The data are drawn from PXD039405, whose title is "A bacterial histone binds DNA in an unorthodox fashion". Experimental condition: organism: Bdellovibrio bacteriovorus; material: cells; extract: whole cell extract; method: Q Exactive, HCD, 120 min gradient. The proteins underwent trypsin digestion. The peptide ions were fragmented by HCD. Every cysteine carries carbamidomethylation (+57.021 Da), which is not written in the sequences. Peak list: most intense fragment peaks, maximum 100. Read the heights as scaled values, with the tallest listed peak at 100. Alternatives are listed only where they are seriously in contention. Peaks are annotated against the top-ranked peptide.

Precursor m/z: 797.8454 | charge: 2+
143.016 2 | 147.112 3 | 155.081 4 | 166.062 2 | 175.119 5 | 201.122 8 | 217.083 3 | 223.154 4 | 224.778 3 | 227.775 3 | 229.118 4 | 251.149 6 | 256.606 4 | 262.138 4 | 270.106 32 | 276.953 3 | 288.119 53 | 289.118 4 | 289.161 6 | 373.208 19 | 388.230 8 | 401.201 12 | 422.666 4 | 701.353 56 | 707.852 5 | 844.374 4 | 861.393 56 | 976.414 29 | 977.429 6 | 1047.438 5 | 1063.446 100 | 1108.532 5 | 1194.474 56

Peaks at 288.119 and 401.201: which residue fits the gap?
The residue mass of leucine or isoleucine (L/I) is 113.084, which matches the gap of 113.082.

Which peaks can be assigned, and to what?
175.119 = y1 +R, 289.161 = y2 +N, 388.230 = y3 +V, 701.353 = y6 +PSE, 861.393 = y7 +C, 976.414 = y8 +D, 1063.446 = y9 +S, 288.119 = b3 +ATD, 401.201 = b4 +L, 155.081 = b2-H2O, 270.106 = b3-H2O, 373.208 = a4, 201.122 = DL-CO internal, 217.083 = TD internal, 229.118 = DL internal

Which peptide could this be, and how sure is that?
ATDLMSDCPSEVNR
Confidence: confident, 99%

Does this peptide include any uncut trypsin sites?
There are none.

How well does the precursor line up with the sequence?
The theoretical m/z is 797.8454, which gives an error of 0.0 ppm.